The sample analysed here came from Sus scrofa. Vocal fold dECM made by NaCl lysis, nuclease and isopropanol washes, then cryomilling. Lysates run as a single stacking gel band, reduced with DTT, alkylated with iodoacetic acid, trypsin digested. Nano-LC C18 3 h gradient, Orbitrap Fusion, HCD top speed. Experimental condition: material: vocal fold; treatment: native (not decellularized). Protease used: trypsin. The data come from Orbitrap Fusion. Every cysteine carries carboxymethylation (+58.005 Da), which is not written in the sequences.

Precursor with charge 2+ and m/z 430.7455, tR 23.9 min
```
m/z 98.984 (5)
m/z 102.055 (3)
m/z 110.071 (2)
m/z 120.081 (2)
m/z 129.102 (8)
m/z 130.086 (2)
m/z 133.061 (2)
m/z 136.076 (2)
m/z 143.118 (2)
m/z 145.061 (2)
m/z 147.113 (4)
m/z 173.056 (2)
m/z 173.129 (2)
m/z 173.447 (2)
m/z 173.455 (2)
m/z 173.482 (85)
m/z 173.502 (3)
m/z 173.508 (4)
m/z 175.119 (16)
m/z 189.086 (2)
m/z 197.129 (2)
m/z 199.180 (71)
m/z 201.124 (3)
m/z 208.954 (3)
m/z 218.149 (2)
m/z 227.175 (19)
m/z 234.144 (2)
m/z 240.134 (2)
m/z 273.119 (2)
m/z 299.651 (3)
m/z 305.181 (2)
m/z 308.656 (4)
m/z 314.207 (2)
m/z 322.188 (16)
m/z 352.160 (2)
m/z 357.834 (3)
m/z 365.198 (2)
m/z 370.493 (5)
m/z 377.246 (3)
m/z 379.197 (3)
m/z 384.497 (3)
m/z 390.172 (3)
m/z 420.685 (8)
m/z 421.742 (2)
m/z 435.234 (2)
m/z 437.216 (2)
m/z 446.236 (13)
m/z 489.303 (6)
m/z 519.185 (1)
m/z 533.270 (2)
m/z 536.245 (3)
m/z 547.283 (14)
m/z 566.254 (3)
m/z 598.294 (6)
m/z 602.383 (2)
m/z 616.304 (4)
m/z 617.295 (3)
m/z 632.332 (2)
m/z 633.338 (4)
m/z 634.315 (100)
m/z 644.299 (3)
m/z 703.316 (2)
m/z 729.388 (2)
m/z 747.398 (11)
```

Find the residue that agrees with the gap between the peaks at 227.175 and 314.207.
Subtraction gives 87.032, which matches the residue mass of serine (S) (87.032).

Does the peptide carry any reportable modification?
No modification to report.

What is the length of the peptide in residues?
8 residues in total.

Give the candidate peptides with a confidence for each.
LLSTGVDR
Reliability: 99%
Other contenders: none in contention

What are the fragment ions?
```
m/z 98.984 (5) [none]
m/z 102.055 (3) [none]
m/z 110.071 (2) [none]
m/z 120.081 (2) [none]
m/z 129.102 (8) [none]
m/z 130.086 (2) [none]
m/z 133.061 (2) [none]
m/z 136.076 (2) [none]
m/z 143.118 (2) [none]
m/z 145.061 (2) [none]
m/z 147.113 (4) [none]
m/z 173.056 (2) [none]
m/z 173.129 (2) [internal LS-CO]
m/z 173.447 (2) [none]
m/z 173.455 (2) [none]
m/z 173.482 (85) [none]
m/z 173.502 (3) [none]
m/z 173.508 (4) [none]
m/z 175.119 (16) [y1]
m/z 189.086 (2) [internal ST]
m/z 197.129 (2) [none]
m/z 199.180 (71) [a2]
m/z 201.124 (3) [internal LS]
m/z 208.954 (3) [none]
m/z 218.149 (2) [none]
m/z 227.175 (19) [b2]
m/z 234.144 (2) [none]
m/z 240.134 (2) [none]
m/z 273.119 (2) [y2-NH3]
m/z 299.651 (3) [none]
m/z 305.181 (2) [none]
m/z 308.656 (4) [y6-H2O²⁺]
m/z 314.207 (2) [b3]
m/z 322.188 (16) [none]
m/z 352.160 (2) [none]
m/z 357.834 (3) [none]
m/z 365.198 (2) [y7-H2O²⁺]
m/z 370.493 (5) [none]
m/z 377.246 (3) [none]
m/z 379.197 (3) [none]
m/z 384.497 (3) [none]
m/z 390.172 (3) [none]
m/z 420.685 (8) [none]
m/z 421.742 (2) [p-H2O²⁺]
m/z 435.234 (2) [none]
m/z 437.216 (2) [none]
m/z 446.236 (13) [y4]
m/z 489.303 (6) [none]
m/z 519.185 (1) [none]
m/z 533.270 (2) [none]
m/z 536.245 (3) [none]
m/z 547.283 (14) [y5]
m/z 566.254 (3) [none]
m/z 598.294 (6) [none]
m/z 602.383 (2) [none]
m/z 616.304 (4) [y6-H2O]
m/z 617.295 (3) [none]
m/z 632.332 (2) [none]
m/z 633.338 (4) [none]
m/z 634.315 (100) [y6]
m/z 644.299 (3) [none]
m/z 703.316 (2) [none]
m/z 729.388 (2) [y7-H2O]
m/z 747.398 (11) [y7]
```